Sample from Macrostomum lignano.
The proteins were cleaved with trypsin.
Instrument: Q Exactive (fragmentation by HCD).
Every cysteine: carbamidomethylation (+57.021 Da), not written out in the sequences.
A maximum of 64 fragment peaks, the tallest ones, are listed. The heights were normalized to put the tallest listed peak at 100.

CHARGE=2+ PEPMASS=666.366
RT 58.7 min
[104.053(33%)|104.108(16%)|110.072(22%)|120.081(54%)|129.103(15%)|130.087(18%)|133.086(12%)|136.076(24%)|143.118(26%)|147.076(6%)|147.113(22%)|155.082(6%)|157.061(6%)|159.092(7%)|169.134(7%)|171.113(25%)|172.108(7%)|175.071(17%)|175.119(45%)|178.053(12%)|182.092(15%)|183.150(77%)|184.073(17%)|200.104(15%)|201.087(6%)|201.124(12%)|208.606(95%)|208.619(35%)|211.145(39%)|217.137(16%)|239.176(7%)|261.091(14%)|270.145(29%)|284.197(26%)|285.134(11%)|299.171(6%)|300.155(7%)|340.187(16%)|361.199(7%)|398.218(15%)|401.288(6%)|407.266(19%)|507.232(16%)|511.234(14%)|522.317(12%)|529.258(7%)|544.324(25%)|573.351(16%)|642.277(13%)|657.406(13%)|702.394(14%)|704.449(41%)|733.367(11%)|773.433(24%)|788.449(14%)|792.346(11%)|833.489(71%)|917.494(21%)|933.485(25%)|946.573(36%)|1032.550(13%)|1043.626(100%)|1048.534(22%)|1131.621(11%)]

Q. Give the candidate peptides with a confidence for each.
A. LGLMEMIHFIK (99%)

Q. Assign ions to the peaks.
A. [(120.081, "imm F"), (104.053, "imm M"), (143.118, "a2"), (284.197, "b3"), (171.113, "b2"), (544.324, "y4"), (147.113, "y1"), (110.072, "imm H"), (1048.534, "y8"), (917.494, "y7"), (407.266, "y3"), (130.087, "y1-NH3"), (398.218, "int. IHF"), (129.103, "y1-H2O"), (788.449, "y6"), (511.234, "int. EMIH"), (657.406, "y5"), (529.258, "int. MIHF")]

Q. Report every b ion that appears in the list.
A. b2 and b3.

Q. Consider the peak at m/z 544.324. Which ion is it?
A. The identity of the m/z 544.324 peak is y4: the last 4 residues (HFIK), charge 1+.